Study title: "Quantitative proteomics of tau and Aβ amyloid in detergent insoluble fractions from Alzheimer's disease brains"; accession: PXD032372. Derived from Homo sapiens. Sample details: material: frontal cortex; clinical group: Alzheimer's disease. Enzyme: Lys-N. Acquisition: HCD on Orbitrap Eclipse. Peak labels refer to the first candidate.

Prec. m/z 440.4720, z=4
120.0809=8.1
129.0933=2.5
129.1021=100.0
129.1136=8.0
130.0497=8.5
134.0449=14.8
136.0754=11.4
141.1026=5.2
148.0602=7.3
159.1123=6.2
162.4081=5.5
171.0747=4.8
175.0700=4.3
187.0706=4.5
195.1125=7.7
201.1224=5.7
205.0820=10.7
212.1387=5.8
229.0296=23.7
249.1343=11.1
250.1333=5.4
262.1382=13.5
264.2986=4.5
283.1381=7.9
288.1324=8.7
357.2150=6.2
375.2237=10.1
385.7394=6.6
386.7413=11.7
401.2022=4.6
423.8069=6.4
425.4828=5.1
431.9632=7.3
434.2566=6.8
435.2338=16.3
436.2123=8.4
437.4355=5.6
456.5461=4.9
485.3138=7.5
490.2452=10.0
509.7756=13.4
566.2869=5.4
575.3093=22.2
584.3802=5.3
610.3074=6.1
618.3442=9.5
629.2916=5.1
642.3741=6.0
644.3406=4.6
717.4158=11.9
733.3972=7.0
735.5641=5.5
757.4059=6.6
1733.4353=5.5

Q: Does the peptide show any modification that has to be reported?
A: No.

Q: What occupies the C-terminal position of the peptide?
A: Residue: aspartate (D).

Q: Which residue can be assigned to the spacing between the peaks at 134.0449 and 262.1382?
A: The spacing of 128.0933 matches lysine (K), whose residue mass is 128.0950.

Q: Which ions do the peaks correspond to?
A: {"y1 +D": 134.0449, "y2 +K": 262.1382, "y3 +L": 375.2237, "y4 +D": 490.2452, "y5 +K": 618.3442, "y6 +V": 717.4158, "y9++ +DSV": 509.7756, "y3-H2O": 357.2150, "y10-H2O++": 566.2869, "b2-NH3": 249.1343, "p-NH3++++": 436.2123, "int(DSVV)": 401.2022}

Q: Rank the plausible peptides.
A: KHESQMDSVVKDLKD, 0.99

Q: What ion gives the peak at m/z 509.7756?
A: You are looking at y9++ at m/z 509.7756, which corresponds to the last 9 residues (DSVVKDLKD), charge 2+.

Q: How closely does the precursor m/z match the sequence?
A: Theoretical m/z = 440.4727, thus error = -1.6 ppm.

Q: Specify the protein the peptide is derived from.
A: Receptor expression-enhancing protein 5 (REEP5, Q00765), residues 147 to 161.